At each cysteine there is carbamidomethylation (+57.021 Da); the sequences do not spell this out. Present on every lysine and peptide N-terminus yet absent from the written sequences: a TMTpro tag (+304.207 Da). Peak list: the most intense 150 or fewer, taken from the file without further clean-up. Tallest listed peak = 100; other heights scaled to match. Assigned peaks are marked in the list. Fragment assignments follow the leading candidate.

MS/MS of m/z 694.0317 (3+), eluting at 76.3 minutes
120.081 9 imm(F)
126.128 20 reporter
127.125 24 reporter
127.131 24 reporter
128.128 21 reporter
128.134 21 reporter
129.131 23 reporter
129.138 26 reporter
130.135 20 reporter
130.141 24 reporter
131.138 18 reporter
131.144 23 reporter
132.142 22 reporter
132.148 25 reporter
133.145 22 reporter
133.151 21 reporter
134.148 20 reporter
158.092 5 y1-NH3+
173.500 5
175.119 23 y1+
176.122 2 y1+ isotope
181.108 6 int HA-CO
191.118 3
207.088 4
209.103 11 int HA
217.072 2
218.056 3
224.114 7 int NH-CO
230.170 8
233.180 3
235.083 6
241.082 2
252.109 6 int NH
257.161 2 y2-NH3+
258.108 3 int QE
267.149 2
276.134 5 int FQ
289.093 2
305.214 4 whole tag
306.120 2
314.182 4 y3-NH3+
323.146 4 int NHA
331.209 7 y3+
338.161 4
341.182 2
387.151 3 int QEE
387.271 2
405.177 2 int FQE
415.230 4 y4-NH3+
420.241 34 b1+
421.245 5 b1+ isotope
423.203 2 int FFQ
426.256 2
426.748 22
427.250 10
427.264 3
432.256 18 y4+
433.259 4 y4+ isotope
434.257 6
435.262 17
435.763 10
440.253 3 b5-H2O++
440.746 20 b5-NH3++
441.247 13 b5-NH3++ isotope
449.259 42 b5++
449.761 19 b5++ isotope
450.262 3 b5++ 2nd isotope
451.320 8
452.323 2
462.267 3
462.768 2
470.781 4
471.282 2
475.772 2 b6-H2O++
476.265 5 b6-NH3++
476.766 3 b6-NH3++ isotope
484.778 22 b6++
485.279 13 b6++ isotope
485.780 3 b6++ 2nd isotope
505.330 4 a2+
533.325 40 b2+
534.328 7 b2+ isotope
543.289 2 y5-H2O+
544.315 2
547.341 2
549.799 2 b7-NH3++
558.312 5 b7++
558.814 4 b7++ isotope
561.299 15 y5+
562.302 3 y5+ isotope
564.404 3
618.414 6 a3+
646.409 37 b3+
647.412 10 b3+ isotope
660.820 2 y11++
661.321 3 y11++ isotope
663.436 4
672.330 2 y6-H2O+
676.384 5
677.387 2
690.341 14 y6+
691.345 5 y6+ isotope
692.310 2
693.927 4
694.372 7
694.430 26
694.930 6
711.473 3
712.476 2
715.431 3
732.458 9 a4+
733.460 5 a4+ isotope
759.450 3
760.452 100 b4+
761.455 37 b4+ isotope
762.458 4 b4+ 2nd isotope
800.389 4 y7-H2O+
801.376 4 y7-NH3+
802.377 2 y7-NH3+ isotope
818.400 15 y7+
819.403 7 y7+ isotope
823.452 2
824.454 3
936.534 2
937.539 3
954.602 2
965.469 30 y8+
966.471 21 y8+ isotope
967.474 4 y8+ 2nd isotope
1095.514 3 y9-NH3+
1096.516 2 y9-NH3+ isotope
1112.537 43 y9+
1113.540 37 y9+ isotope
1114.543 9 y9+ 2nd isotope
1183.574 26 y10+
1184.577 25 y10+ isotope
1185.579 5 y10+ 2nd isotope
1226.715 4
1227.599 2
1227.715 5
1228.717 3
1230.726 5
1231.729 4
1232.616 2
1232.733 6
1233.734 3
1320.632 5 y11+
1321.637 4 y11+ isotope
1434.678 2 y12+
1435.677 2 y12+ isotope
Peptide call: DLLNHAFFQEETGVR (0.99)
Mods: only the fixed ones
Theoretical neutral mass: 2079.0710 Da
Matched intensity: 83%
Bonds covered: 13 of 14
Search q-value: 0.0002
Neutral mass: 2079.073 Da
Order taken from the database: G13-V14

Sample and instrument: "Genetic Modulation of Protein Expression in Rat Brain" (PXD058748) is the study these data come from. The sample was prepared from Rattus norvegicus. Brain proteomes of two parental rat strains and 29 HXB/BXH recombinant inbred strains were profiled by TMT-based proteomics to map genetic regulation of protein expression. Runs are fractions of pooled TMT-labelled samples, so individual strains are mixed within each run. Sample details: material: whole brain. Cleavage enzyme: trypsin. Setup: Orbitrap Fusion, HCD.